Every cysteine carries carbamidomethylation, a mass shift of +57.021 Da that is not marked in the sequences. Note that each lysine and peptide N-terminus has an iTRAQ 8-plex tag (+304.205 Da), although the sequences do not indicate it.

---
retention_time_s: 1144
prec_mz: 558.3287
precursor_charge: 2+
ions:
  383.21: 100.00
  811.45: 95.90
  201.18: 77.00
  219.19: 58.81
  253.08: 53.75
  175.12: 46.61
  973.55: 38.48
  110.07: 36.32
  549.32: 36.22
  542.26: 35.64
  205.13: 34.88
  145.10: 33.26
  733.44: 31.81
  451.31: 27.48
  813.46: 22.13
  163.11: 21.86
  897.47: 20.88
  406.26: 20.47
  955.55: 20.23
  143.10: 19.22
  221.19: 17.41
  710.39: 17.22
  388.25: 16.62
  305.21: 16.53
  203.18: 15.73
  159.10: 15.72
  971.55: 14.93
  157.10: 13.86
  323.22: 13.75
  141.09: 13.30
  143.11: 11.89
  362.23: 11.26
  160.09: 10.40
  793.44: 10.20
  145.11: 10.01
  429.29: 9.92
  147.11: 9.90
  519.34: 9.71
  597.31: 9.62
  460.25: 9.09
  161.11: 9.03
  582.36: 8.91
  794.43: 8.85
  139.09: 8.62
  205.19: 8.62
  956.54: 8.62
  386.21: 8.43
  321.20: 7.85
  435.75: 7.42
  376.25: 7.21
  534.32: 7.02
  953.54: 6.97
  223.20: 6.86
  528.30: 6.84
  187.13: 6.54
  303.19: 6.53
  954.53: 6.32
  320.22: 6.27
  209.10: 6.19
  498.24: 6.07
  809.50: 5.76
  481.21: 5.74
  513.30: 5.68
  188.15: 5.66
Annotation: 175.12 -> y1 +R, 383.21 -> y3 +HA, 498.24 -> y4 +D, 597.31 -> y5 +V, 710.39 -> y6 +L, 406.26 -> b1 +T, 519.34 -> b2 +L, 733.44 -> b4 +VD, 435.75 -> b5^2 +H, 481.21 -> y4-17, 549.32 -> parent-18^2, 110.07 -> imm H
Rank 1: TLVDHAR [confident, 99%]
Modified residues: only the fixed ones
Formula: C41[13C]7H82N15[15N]O14
Intensity explained: 26%
Protein: Proteasome subunit alpha type (C7M84_009489, A0A3R7PNG1)
Protein positions: 87-93
Species: Penaeus vannamei
Neutral mass: 1114.643 Da

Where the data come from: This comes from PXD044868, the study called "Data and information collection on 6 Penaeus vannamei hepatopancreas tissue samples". Organism of origin: Penaeus vannamei. Recorded for this sample: material: hepatopancreas; treatment: white spot syndrome virus infection; time: 12 h post infection. Peptides were generated by digestion with trypsin. Measurements were performed with Q Exactive HF as the instrument.